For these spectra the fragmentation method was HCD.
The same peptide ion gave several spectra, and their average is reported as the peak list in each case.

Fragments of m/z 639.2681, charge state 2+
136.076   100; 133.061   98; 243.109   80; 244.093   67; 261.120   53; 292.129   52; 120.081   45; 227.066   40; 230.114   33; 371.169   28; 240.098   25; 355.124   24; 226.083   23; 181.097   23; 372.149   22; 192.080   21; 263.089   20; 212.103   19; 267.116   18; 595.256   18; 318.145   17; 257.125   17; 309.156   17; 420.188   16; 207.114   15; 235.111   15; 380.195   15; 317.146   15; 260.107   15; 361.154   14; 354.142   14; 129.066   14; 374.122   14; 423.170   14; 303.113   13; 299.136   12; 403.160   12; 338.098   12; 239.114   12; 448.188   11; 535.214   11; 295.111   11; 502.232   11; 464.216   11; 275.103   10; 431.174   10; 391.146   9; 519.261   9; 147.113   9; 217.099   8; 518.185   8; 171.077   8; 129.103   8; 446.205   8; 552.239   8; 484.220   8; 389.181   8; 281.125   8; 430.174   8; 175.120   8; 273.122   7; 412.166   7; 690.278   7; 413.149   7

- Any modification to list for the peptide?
  None.

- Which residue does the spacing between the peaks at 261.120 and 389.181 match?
  A difference of 128.061 is observed; it matches glutamine (Q), residue mass 128.059.

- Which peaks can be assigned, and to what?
  133.061 [y1 +N], 261.120 [y2 +Q], 389.181 [y3 +Q], 552.239 [y4 +Y], 235.111 [b2 +FS], 464.216 [b4 +TQ], 595.256 [b5 +M], 243.109 [y2-H2O], 244.093 [y2-NH3], 371.169 [y3-H2O], 372.149 [y3-NH3], 535.214 [y4-NH3], 217.099 [b2-H2O], 318.145 [b3-H2O], 446.205 [b4-H2O], 207.114 [a2], 299.136 [internal STQ-H2O], 317.146 [internal STQ], 361.154 [internal TQM], 391.146 [internal QMM], 420.188 [internal YQQ], 423.170 [internal MYQ], 448.188 [internal STQM], 120.081 [immonium F], 136.076 [immonium Y]

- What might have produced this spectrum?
  1. FSTQMMYQQN [high, 99%]

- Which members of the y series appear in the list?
  y1, y2, y3 and y4.